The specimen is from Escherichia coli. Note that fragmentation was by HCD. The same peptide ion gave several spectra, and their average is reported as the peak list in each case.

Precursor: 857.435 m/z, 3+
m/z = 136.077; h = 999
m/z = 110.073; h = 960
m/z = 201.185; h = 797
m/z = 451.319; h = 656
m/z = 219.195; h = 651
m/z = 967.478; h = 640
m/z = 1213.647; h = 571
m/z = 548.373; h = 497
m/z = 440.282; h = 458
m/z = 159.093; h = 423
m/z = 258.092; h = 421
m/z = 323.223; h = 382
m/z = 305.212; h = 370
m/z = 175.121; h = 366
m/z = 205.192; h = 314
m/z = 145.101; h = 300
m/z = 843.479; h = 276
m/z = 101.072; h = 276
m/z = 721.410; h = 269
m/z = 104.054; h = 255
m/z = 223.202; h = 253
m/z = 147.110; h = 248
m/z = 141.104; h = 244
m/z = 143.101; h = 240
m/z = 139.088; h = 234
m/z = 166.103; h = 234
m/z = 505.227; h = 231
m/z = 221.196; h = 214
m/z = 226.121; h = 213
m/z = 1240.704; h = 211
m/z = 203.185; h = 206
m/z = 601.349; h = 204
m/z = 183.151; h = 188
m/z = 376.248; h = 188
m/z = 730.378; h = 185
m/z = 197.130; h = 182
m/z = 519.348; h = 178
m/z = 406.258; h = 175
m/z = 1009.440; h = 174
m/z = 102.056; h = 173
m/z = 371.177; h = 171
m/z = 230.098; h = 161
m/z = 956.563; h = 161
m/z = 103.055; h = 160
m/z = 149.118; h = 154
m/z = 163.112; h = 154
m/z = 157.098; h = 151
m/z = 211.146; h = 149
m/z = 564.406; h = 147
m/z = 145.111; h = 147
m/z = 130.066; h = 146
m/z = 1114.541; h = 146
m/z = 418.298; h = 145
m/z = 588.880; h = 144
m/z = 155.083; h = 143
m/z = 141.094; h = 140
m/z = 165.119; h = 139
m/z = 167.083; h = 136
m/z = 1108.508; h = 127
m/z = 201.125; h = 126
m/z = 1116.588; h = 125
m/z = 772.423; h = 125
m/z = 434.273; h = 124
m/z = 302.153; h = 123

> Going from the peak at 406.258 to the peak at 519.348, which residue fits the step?
The interval measures 113.090 and matches leucine or isoleucine (L/I), residue mass 113.084.

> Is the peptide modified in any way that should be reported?
Yes, the peptide has an iTRAQ 8-plex tag on the N-terminus and carbamidomethylation on C12.

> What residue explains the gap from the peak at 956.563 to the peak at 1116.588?
Taking the difference yields 160.025, in agreement with cysteine (C) with carbamidomethylation, residue mass 160.031.

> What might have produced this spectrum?
1) [+304.2054]-TISDMDFATAPC[+57.0215]IIEALNQR [near certain, 99%]

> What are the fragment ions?
| m/z | ion |
|---|---|
| 967.478 | b6 |
| 1213.647 | y10 |
| 305.212 | intact tag |
| 175.121 | y1 |
| 843.479 | y7 |
| 101.072 | imm(Q) |
| 721.410 | b4 |
| 104.054 | imm(M) |
| 601.349 | y5 |
| 730.378 | y6 |
| 519.348 | b2 |
| 406.258 | b1 |
| 102.056 | imm(E) |
| 371.177 | internal PC[+57.0215]I |
| 956.563 | y8 |
| 1114.541 | b7 |
| 1116.588 | y9 |

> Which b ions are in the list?
b1, b2, b4, b6 and b7.

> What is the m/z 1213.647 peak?
The ion at m/z 1213.647 is y10, corresponding to the last 10 residues (PCIIEALNQR), charge 1+.